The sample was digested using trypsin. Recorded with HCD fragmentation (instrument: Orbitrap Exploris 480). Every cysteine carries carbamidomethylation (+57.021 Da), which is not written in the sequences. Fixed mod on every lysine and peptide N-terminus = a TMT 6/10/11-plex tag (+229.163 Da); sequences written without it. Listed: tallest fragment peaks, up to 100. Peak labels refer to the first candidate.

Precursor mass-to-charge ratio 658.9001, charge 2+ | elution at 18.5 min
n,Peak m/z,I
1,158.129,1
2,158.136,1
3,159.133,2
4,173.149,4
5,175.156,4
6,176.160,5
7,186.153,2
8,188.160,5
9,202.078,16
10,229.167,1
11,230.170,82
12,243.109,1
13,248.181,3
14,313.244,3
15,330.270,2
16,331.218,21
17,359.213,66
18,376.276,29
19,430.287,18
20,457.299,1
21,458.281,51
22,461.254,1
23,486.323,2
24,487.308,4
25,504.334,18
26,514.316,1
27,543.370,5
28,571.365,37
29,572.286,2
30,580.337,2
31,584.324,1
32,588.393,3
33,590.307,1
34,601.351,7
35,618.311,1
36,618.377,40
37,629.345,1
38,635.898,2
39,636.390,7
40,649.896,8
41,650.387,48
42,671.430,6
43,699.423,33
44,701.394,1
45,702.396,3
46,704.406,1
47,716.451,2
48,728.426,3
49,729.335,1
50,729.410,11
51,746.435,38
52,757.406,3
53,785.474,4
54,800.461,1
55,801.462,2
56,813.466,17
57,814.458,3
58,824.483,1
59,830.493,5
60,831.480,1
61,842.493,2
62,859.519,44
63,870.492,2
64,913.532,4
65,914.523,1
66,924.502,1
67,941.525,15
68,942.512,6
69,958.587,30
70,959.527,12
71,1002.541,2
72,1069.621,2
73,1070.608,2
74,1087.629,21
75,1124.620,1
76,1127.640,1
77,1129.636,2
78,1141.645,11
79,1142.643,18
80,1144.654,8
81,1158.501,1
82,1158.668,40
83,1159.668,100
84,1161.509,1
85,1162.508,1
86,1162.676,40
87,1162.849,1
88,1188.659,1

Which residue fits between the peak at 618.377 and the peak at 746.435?
Difference 128.058, in line with glutamine (Q) (residue mass 128.059).

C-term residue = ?
Lysine, K.

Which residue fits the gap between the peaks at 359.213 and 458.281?
A residue mass of 99.068, that of valine (V), matches the observed gap of 99.068.

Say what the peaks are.
376.276 = y1 +K, 504.334 = y2 +Q, 618.377 = y3 +N, 746.435 = y4 +Q, 859.519 = y5 +L, 958.587 = y6 +V, 359.213 = b1 +E, 458.281 = b2 +V, 571.365 = b3 +L, 699.423 = b4 +Q, 813.466 = b5 +N, 941.525 = b6 +Q, 486.323 = y2-H2O, 487.308 = y2-NH3, 601.351 = y3-NH3, 728.426 = y4-H2O, 729.410 = y4-NH3, 842.493 = y5-NH3, 924.502 = b6-NH3, 331.218 = a1, 430.287 = a2, 543.370 = a3, 671.430 = a4, 785.474 = a5, 913.532 = a6, 649.896 = precursor-H2O++, 650.387 = precursor-NH3++, 243.109 = internal QN, 230.170 = intact tag

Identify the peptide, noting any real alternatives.
- EVLQNQK (confident, 99%)

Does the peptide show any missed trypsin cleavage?
No, none.

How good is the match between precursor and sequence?
Expected m/z 658.9005; deviation -0.7 ppm.